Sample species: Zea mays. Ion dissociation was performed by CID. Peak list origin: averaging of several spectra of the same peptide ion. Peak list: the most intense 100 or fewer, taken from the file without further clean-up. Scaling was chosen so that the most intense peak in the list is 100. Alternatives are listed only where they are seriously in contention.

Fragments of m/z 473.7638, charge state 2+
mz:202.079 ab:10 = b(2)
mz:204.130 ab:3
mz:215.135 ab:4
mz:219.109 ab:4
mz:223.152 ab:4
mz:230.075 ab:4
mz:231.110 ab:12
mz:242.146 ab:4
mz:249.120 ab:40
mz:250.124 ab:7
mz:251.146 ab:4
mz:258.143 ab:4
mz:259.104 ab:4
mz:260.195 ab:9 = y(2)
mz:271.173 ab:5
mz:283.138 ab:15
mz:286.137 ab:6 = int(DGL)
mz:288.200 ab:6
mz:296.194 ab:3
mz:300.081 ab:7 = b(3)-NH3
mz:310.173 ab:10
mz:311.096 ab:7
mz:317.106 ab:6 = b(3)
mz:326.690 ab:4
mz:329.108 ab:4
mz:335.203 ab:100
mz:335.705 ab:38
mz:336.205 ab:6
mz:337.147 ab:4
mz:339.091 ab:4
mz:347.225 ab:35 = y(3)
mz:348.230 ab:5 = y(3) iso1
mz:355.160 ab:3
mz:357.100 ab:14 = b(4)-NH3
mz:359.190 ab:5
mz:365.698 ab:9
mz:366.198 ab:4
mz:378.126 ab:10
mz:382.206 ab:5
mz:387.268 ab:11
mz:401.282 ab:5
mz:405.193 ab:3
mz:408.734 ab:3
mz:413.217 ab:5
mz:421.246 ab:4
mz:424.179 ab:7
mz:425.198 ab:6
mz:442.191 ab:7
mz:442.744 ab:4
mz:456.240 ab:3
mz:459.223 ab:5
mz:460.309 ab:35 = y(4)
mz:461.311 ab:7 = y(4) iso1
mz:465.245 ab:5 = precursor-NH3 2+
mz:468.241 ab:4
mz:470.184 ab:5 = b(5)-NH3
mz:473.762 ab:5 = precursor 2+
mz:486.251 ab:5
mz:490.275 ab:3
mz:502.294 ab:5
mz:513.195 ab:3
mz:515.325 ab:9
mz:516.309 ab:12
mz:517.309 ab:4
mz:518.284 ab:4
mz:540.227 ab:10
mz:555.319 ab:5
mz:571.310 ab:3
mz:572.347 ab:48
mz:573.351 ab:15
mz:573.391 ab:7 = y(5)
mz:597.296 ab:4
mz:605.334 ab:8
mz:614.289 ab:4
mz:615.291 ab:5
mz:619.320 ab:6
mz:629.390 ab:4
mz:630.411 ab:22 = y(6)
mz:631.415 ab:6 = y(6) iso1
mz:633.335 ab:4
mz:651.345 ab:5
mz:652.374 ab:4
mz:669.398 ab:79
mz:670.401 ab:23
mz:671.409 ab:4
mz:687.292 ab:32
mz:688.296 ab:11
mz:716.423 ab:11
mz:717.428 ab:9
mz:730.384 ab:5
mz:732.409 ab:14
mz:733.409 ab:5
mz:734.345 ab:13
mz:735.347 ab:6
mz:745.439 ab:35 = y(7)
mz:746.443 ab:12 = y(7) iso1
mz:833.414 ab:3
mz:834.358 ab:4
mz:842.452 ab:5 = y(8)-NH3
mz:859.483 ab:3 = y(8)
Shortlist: {"SNDGLLSLK": 0.99}
Elemental formula: C40H71N11O15 | Calculated monoisotopic mass: 945.5131 Da | Intensity explained: 23%